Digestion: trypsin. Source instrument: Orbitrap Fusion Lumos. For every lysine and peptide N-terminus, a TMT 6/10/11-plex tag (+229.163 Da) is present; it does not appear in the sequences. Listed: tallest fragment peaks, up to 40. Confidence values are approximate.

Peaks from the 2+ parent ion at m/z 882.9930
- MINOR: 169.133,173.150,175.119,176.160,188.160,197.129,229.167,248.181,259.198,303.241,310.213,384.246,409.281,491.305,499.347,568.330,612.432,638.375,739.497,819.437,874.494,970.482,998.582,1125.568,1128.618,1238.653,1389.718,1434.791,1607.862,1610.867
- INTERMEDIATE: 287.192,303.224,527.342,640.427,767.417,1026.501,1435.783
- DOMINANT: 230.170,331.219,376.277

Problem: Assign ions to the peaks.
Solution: cleaved tag = 230.170 | b1+ = 331.219 | y1+ = 376.277 | a1+ = 303.224 | b4+ = 640.427 | b3+ = 527.342 | y7+ = 1026.501 | y4+ = 767.417 | int PV = 197.129 | int PV-CO = 169.133 | y8+ = 1125.568 | int PVL = 310.213 | a3+ = 499.347 | y9+ = 1238.653 | y2+ = 491.305 | b5+ = 739.497 | a4+ = 612.432 | y3+ = 638.375 | b8+ = 998.582 | b11+ = 1389.718 | int PVLV = 409.281

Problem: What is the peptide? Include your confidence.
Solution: TPVLVGSDEFDK
Estimated probability: 0.99